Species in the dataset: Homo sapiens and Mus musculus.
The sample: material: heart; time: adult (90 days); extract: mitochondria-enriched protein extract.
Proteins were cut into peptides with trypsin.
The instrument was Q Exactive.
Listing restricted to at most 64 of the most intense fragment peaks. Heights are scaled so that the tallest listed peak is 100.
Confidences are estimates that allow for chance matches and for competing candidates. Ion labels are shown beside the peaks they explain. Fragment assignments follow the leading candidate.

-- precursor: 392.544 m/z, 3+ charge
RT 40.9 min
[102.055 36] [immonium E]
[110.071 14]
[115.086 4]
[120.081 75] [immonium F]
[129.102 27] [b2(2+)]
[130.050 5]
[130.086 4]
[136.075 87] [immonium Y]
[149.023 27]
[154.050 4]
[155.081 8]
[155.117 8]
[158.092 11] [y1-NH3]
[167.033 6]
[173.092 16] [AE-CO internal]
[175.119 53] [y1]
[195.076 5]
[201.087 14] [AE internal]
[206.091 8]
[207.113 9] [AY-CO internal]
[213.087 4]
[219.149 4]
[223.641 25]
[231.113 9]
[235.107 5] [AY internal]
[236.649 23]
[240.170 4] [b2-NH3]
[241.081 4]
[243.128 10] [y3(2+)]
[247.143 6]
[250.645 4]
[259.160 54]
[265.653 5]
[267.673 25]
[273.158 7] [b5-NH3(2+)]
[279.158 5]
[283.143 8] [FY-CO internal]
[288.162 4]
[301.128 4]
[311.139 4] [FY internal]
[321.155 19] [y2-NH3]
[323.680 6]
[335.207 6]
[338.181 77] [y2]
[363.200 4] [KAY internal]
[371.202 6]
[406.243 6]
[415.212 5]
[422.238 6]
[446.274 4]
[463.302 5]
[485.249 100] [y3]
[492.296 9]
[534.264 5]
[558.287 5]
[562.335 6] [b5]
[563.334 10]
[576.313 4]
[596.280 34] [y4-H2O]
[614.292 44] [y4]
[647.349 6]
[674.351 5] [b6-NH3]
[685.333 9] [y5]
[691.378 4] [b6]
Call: KKAYAEFYR - 0.99
Molecular formula: C56H82N14O14; Monoisotopic mass: 1174.6135 Da; Intensity explained: 66%; Cleavages seen: 6 of 8; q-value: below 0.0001; Species: Mus musculus; Neutral mass: 1174.610 Da; Residues whose order the peaks leave open: A3-Y4